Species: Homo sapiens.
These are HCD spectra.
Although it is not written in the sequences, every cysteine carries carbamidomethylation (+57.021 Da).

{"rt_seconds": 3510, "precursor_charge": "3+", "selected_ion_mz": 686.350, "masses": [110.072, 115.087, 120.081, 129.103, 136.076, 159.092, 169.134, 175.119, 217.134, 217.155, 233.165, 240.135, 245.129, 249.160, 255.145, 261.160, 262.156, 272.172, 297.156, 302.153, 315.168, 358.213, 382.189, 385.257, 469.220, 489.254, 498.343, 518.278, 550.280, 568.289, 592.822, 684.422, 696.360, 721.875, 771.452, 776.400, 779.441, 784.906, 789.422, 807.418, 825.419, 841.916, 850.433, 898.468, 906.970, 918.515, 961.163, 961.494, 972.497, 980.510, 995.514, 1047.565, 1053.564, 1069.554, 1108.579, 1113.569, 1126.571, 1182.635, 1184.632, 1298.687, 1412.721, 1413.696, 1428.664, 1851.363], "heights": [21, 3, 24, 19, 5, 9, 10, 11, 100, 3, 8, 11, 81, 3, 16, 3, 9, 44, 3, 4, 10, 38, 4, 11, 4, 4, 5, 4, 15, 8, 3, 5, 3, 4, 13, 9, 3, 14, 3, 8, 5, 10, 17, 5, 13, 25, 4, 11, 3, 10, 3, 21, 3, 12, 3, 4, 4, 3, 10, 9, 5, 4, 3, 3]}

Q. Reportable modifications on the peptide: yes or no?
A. Modifications to report: none.

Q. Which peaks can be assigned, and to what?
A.
- y1 +R, 175.12
- y2 +P, 272.17
- y3 +I, 385.26
- y4 +L, 498.34
- y5 +W, 684.42
- y6 +S, 771.45
- y7 +F, 918.52
- y8 +E, 1047.57
- y9 +H, 1184.63
- y9++, 592.82
- y10 +N, 1298.69
- y11 +N, 1412.72
- y13++ +GV, 784.91
- y14++ +M, 850.43
- y15++ +L, 906.97
- y16++ +F, 980.51
- b2 +PF, 245.13
- b3 +L, 358.21
- b4 +M, 489.25
- y2-NH3, 255.15
- y13-NH3++, 776.40
- y14-NH3++, 841.92
- y15-NH3++, 898.47
- a2, 217.13
- internal-FL-CO, 233.17
- internal-FL, 261.16
- internal-LMG, 302.15
- Imm-H, 110.07
- Imm-F, 120.08
- Imm-W, 159.09

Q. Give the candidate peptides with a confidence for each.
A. PFLMGVNNHEFSWLIPR
Certainty: 99%
Alternatives: none found

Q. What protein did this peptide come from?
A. Carboxylesterase 3 (CES3, Q6UWW8), residues 338 to 354.

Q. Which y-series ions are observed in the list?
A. y1, y2, y3, y4, y5, y6, y7, y8, y9, y10, y11, y13, y14, y15 and y16.

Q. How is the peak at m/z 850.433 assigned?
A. The peak at m/z 850.433 is assigned to y14++, which represents the last 14 residues (MGVNNHEFSWLIPR), charge 2+.